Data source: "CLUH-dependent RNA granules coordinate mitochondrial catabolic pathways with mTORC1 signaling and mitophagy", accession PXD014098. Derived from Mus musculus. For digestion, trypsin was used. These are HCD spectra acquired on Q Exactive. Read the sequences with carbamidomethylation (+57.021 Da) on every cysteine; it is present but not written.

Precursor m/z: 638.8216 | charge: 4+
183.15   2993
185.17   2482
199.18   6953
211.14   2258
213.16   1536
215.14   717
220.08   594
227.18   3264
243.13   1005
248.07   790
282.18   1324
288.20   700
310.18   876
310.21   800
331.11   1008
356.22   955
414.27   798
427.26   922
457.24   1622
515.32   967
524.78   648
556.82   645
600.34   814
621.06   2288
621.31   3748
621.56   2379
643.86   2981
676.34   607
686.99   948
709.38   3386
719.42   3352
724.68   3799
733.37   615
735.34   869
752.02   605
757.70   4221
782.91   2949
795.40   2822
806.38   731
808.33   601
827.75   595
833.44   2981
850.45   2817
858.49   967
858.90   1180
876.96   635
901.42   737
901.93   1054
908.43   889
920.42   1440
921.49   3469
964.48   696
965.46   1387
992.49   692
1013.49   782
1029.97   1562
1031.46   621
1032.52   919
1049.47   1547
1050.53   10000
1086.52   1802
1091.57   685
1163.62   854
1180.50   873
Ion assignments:
310.18,y2 +YK
457.24,y3 +F
735.34,y5 +YD
806.38,y6 +A
920.42,y7 +N
1049.47,y8 +E
1180.50,y9 +M
901.42,y15^2
965.46,y16^2 +Q
1029.97,y17^2 +E
686.99,y17^3
1086.52,y18^2 +L
724.68,y18^3
757.70,y19^3 +V
795.40,y20^3 +L
827.75,y21^3 +P
621.06,y21^4
282.18,b3 +APL
1031.46,y8-H2O
310.21,int(PLV)
621.31,y21^4 iso1
621.56,y21^4 iso2
901.93,y15^2 iso1
Putative IDs:
* APLVLEQGLRGTHMENAYDFYK | 0.99
Modifications: none
Calculated mass: 2551.2529 Da
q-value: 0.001
Protein: Hydroxymethylglutaryl-CoA synthase, mitochondrial (Hmgcs2, P54869)
Species: Mus musculus
Residues whose order the peaks leave open: G8-H13, Y18-D19, Y21-K22